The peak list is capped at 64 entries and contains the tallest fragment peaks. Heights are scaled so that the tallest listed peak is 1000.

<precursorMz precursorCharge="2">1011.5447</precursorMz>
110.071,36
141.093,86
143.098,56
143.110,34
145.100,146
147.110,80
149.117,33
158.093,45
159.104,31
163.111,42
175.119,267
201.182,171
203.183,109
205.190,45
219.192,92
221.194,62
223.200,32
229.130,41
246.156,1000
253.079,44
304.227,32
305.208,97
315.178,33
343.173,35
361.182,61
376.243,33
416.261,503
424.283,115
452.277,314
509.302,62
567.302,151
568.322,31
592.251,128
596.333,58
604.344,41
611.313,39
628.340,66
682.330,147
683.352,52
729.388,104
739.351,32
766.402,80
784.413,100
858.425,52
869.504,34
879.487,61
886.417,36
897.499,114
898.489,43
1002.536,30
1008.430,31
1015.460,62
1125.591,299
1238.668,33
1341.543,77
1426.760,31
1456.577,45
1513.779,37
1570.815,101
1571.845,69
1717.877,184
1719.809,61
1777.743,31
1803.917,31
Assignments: 175.119 (y(1)) | 416.261 (y(4)) | 628.340 (y(6)) | 729.388 (y(7)) | 858.425 (y(8)) | 1125.591 (y(11)) | 1238.668 (y(12)) | 1426.760 (y(14)) | 1513.779 (y(15)) | 1570.815 (y(16)) | 452.277 (b(1)) | 509.302 (b(2)) | 596.333 (b(3)) | 784.413 (b(5)) | 897.499 (b(6)) | 158.093 (y(1)-NH3) | 611.313 (y(6)-NH3) | 766.402 (b(5)-H2O) | 879.487 (b(6)-H2O) | 424.283 (a(1)) | 869.504 (a(6)) | 1002.536 (precursor-H2O^2+)
Suggested sequence: [iTRAQ8plex]-FGSSTLPGLETPDGALR, 0.99
Modified residues: an iTRAQ 8-plex tag on the N-terminus
Chemical formula: C82[13C]7H144N23[15N]O29
Explained intensity: 41%
Backbone bonds with an ion: 10 of 16
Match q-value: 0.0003
Source protein: Alanine--tRNA ligase (C7M84_024675, A0A3R7PZK5)
Neutral mass: 2021.075 Da

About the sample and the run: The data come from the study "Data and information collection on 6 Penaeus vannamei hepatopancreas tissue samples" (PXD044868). Sample organism: Penaeus vannamei. Sample conditions: material: hepatopancreas; treatment: white spot syndrome virus infection; time: 12 h post infection. Peptides were produced with trypsin as the protease. The instrument used was Q Exactive HF.